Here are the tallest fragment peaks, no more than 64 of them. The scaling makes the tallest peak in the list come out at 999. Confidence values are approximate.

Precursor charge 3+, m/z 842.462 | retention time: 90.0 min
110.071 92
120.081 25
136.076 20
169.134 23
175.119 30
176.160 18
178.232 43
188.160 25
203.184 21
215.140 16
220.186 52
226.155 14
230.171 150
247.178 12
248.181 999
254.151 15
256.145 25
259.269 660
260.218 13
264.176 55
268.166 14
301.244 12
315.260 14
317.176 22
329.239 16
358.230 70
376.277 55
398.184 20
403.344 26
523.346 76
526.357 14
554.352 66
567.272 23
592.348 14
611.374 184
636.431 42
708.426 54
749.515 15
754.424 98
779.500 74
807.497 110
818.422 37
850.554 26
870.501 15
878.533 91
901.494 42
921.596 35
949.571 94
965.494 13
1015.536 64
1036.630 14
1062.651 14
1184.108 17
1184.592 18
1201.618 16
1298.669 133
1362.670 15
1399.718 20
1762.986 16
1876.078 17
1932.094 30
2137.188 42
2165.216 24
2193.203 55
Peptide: (tmt)-QPVGPVAAITPWNFPNAM(ox)ITR (confidence 0.90)
Theoretical neutral mass: 2524.3463 Da; Explained intensity: 34%; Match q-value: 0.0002; Order not shown by the fragments: P2-V3, P11-N13, P15-T20
Ions assigned: 120.081: F immonium; 175.119: y1; 230.171: whole tag; 358.230: b1; 526.357: a3; 554.352: b3; 611.374: b4; 708.426: b5; 754.424: y7-CH4SO; 779.500: a6; 807.497: b6; 818.422: y7; 878.533: b7; 901.494: y8-CH4SO; 949.571: b8; 965.494: y8; 1015.536: y9-CH4SO; 1062.651: b9; 1201.618: y10-CH4SO; 1298.669: y11-CH4SO; 1362.670: y11; 1399.718: y12-CH4SO

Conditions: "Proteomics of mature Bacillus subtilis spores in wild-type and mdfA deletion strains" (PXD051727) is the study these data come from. organism=Bacillus subtilis PY79. Sample conditions: strain: PY79; material: mature spores; extract: high pH reversed-phase peptide fraction; fraction: 8. Proteolysis was carried out with trypsin. The measurements were made on Orbitrap Fusion.